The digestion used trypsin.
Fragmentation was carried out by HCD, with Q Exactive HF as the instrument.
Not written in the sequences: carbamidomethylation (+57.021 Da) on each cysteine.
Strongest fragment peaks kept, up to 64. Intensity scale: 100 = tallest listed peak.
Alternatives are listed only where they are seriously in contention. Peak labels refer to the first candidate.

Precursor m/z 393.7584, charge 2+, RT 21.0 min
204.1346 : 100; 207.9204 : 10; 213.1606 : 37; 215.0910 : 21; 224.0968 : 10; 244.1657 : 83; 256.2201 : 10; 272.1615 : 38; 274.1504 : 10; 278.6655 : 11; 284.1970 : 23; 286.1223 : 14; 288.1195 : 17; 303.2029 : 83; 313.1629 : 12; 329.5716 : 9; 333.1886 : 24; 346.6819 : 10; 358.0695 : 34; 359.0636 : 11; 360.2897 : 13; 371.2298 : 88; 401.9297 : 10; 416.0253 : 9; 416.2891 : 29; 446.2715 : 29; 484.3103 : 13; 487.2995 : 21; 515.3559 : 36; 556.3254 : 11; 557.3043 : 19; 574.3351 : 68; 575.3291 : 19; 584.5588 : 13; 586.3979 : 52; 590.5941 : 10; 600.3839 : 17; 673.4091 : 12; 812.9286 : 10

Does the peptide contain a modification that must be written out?
Affirmative: lactylation on K1.

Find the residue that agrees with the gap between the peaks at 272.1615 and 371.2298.
A gap of 99.0683 fits valine (V), residue mass 99.0684.

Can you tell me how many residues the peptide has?
Residue count: 7.

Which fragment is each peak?
y2 +GK = 204.13; y3 +V = 303.20; y4 +I = 416.29; y5 +V = 515.36; y6 +A = 586.40; b2 +K(+72.02)A = 272.16; b3 +V = 371.23; b4 +I = 484.31; a2 = 244.17; internal VI = 213.16; internal AVI = 284.20

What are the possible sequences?
K(+72.02)AVIVGK
Match probability: 0.90

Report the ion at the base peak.
m/z: 204.1346 | Ion: y2 | Description: the last 2 residues (GK), charge 1+

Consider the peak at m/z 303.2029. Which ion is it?
Ion: y3. m/z: 303.2029. Corresponds to the last 3 residues (VGK), charge 1+.

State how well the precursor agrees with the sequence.
The error is +1.5 ppm, given a calculated m/z of 393.7578.

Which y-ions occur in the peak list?
y2, y3, y4, y5 and y6.